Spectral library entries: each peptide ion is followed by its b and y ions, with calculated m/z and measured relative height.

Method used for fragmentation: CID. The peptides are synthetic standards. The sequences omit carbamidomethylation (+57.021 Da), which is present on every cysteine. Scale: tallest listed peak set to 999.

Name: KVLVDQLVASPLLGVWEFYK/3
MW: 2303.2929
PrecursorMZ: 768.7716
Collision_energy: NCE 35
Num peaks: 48
228.171 20 b2
293.647 10 y4++
310.176 90 y2
341.255 30 b3
342.208 30 b6++
398.750 30 b7++
436.221 30 y6++
440.323 80 b4
448.284 20 b8++
457.245 140 y3
483.803 50 b9++
521.274 70 y8++
527.319 130 b10++
555.350 70 b5
575.845 50 b11++
577.816 50 y9++
586.287 220 y4
626.342 559 y10++
632.387 280 b12++
669.858 280 y11++
683.409 70 b6
688.929 350 b13++
705.377 130 y12++
717.440 250 b14++
754.911 220 y13++
772.366 10 y5
796.493 120 b7
811.453 70 y14++
860.014 230 b16++
871.435 250 y6
875.482 40 y15++
895.561 170 b8
924.535 290 b17++
928.456 999 y7
966.598 290 b9
982.530 70 y17++
998.069 310 b18++
1039.072 140 y18++
1041.540 140 y8
1053.630 240 b10
1079.601 320 b19++
1088.606 110 y19++
1150.683 30 b11
1154.625 50 y9
1251.677 140 y10
1263.767 50 b12
1338.709 20 y11
1409.746 40 y12

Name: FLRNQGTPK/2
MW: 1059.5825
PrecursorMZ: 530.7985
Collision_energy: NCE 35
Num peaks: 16
244.166 509 y2
261.160 20 b2
345.213 40 y3
400.722 50 y7++
402.235 50 y4
409.219 30 b7++
417.261 110 b3
457.746 110 b8++
531.304 20 b4
644.336 60 y6
659.362 90 b5
716.384 80 b6
800.437 120 y7
817.432 999 b7
913.521 40 y8
914.484 50 b8

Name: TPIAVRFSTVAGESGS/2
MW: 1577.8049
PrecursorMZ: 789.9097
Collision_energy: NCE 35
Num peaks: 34
250.103 30 y3
312.192 20 b3
379.146 30 y4
383.229 50 b4
436.167 130 y5
436.753 30 b8++
482.297 40 b5
487.277 20 b9++
507.205 450 y6
536.811 50 b10++
549.265 20 y11++
572.330 70 b11++
598.799 50 y12++
600.840 50 b12++
606.273 140 y7
634.318 30 y13++
638.398 240 b6
665.362 250 b13++
690.859 120 y14++
707.321 180 y8
708.878 270 b14++
737.388 769 b15++
739.386 90 y15++
872.499 280 b8
941.421 90 y10
973.547 180 b9
1072.615 999 b10
1097.522 120 y11
1143.652 500 b11
1196.591 80 y12
1200.674 90 b12
1267.628 70 y13
1329.716 170 b13
1380.712 30 y14

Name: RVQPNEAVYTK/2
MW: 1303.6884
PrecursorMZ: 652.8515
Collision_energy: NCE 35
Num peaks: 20
248.160 160 y2
355.690 20 y6++
362.690 40 b6++
384.235 120 b3
398.209 70 b7++
411.224 350 y3
412.711 90 y7++
447.743 60 b8++
510.292 50 y4
525.267 10 y9++
529.275 40 b9++
579.799 70 b10++
581.329 140 y5
595.331 30 b5
724.374 180 b6
795.411 230 b7
894.479 999 b8
921.468 110 y8
1057.542 529 b9
1158.590 180 b10

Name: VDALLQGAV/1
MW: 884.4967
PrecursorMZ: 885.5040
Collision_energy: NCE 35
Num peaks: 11
286.140 10 b3
374.203 110 y4
399.224 40 b4
487.287 100 y5
512.308 120 b5
600.372 30 y6
640.366 609 b6
671.409 40 y7
697.388 170 b7
768.425 999 b8
786.436 20 y8

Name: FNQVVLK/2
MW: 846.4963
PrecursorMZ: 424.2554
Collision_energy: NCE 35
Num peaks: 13
147.113 250 y1
260.197 380 y2
262.119 450 b2
293.700 20 y5++
350.721 30 y6++
359.265 310 y3
390.177 140 b3
458.334 330 y4
489.246 130 b4
586.392 999 y5
588.314 180 b5
700.435 370 y6
701.398 280 b6

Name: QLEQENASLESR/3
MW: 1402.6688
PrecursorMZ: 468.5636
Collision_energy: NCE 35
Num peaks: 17
175.119 39 y1
242.150 98 b2
262.151 20 y2
331.677 59 y6++
371.193 137 b3
388.698 999 y7++
391.194 78 y3
453.220 784 y8++
499.251 843 b4
504.278 98 y4
517.249 39 y9++
581.770 784 y10++
628.294 921 b5
638.312 118 y11++
662.347 78 y6
776.390 549 y7
905.432 157 y8

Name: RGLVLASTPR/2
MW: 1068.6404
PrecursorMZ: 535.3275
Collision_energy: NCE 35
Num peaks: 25
175.119 298 y1
214.130 21 b2
266.148 21 y5++
270.187 42 b5++
272.172 361 y2
322.690 42 y6++
327.214 85 b3
349.221 85 b7++
372.224 64 y7++
373.219 106 y3
399.745 106 b8++
426.282 319 b4
428.766 64 y8++
448.272 85 b9++
457.277 149 y9++
460.251 255 y4
539.366 106 b5
610.404 446 b6
644.373 468 y6
697.436 404 b7
743.441 213 y7
798.483 999 b8
856.525 191 y8
895.536 191 b9
913.547 765 y9

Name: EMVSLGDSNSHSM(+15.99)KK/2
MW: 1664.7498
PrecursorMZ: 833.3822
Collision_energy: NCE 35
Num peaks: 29
261.090 87 b2
360.159 43 b3
422.243 87 y3
447.191 43 b4
509.275 261 y4
553.748 174 y10++
560.275 217 b5
579.248 43 b11++
610.290 130 y11++
617.296 43 b6
646.334 87 y5
653.806 521 y12++
703.341 478 y13++
732.323 304 b7
733.366 217 y6
760.329 304 b14++
768.861 999 y14++
847.409 43 y7
933.398 87 b9
934.441 956 y8
1020.430 87 b10
1049.468 174 y9
1106.490 912 y10
1157.489 217 b11
1219.574 174 y11
1244.521 87 b12
1306.606 304 y12
1391.557 87 b13
1519.652 87 b14